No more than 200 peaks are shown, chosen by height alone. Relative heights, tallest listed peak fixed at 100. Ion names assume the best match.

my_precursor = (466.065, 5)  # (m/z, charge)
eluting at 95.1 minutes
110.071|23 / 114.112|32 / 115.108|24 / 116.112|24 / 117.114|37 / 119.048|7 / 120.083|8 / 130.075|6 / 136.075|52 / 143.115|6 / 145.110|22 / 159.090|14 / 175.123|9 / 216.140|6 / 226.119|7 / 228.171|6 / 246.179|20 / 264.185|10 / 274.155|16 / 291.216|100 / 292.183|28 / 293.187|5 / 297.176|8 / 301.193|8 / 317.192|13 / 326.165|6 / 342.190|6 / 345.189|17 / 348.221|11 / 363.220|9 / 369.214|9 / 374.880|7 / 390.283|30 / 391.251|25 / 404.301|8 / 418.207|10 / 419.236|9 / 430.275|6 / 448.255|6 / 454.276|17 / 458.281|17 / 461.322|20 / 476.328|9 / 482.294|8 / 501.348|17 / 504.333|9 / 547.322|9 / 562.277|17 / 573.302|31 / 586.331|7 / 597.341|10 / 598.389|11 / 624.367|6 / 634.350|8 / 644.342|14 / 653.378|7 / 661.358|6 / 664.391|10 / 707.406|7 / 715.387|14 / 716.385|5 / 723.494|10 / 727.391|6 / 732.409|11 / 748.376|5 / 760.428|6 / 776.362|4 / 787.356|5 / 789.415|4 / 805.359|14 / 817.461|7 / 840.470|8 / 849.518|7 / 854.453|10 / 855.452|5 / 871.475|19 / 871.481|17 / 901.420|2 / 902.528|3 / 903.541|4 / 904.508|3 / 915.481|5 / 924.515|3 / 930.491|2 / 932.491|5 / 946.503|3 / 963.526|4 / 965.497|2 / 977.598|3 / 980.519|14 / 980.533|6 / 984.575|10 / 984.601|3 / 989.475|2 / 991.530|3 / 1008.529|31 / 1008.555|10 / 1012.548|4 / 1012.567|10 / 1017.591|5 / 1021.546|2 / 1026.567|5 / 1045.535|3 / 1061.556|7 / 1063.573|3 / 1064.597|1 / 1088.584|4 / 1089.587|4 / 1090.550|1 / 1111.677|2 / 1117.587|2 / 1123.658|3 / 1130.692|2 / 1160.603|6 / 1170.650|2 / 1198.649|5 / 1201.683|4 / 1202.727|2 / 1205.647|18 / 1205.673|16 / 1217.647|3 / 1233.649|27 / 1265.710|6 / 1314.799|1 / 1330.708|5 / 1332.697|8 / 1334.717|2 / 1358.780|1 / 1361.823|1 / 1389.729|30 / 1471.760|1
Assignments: imm H = 110.071; tag reporter = 114.112; tag reporter = 115.108; tag reporter = 116.112; tag reporter = 117.114; imm Y = 136.075; intact tag = 145.110; int(PQ) = 226.119; b1 = 274.155; y1 = 291.216; a2 = 317.192; b2 = 345.189; y2 = 390.283; a3 = 430.275; b3 = 458.281; y3 = 461.322; b4 = 573.302; b5 = 644.342; b6 = 715.387; b6 isotope = 716.385; b7-NH3 = 854.453; b7-NH3 isotope = 855.452; b7 = 871.475; b16-H2O++ = 924.515; y8-NH3 = 977.598; b8 = 1008.529; b9-NH3 = 1088.584; b9-NH3 isotope = 1089.587; a10 = 1205.647; b10 = 1233.649; b11 = 1332.697; b12 = 1389.729
Possible sequences:
1. [iTRAQ4plex]-EALDAARHPQVGILSYAVK[iTRAQ4plex] (very strong, 99%)
Formula: C99[13C]6H172N28[15N]2O29; Residues whose order the peaks leave open: P9-Q10, I13-Y16

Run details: In terms of species, the sample is from Acidithiobacillus ferrooxidans ATCC 53993. Recorded for this sample: strain: ATCC 53993; material: cells; itraq mix: control (114), adapted to 100 mM CdSO4 (115), 60 min shock in 75 mM CdSO4 (116). The peptides come from proteins digested with trypsin. The instrument used was TripleTOF 5600.